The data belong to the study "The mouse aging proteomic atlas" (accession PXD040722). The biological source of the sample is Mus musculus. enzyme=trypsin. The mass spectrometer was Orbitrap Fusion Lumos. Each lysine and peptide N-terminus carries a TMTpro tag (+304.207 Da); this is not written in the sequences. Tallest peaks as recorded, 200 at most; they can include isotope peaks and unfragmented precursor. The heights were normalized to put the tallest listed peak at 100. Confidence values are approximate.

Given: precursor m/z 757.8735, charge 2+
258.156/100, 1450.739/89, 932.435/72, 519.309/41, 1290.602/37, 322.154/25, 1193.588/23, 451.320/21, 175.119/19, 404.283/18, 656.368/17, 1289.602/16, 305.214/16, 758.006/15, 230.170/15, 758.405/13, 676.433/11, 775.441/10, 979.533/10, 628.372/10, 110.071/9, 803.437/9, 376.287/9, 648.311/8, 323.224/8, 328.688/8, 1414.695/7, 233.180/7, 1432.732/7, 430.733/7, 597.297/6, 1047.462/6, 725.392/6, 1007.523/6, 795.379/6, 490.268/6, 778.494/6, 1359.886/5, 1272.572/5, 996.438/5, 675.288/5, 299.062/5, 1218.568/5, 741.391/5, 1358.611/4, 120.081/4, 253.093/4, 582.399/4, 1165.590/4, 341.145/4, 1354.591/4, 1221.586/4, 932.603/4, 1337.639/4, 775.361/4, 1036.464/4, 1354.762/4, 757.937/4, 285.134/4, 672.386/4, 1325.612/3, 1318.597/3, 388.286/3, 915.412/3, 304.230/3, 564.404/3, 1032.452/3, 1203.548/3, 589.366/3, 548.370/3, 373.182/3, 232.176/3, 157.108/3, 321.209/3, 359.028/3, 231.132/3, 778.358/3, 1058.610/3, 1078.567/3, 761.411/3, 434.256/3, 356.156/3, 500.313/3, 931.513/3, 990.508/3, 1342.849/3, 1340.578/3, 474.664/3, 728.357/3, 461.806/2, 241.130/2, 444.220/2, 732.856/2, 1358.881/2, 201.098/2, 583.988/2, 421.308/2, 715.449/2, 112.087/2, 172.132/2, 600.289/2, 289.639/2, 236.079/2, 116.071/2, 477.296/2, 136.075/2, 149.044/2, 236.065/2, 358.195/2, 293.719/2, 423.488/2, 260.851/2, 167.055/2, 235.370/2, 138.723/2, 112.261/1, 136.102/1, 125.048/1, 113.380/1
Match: VDHFGFADM(+15.99)R
ID confidence: 99%
Monoisotopic mass: 1513.7308 Da
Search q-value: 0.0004
Protein match: Lysosomal Pro-X carboxypeptidase (Prcp, Q7TMR0)
Position in protein: 55-64
Neutral mass: 1513.732 Da
Explained peaks: y1+ +R (175.12), y2+ +M(+15.99) (322.15), y8+ (996.44), b1+ +V (404.28), b2+ +D (519.31), b3+ +H (656.37), b4+ +F (803.44), b5++ +G (430.73), b6+ +F (1007.52), b7+ +A (1078.57), b8+ +D (1193.59), b8++ (597.30), y1-H2O+ (157.11), y2-CH4SO+ (258.16), y3-CH4SO+ (373.18), y4-CH4SO+ (444.22), y6-CH4SO+ (648.31), y7-CH4SO+ (795.38), y8-CH4SO+ (932.44), y9-CH4SO+ (1047.46), a1+ (376.29), a3+ (628.37), a4+ (775.44), a6+ (979.53), a8+ (1165.59), imm. H (110.07), imm. R-NH3 (112.09), imm. F (120.08), whole tag (305.21)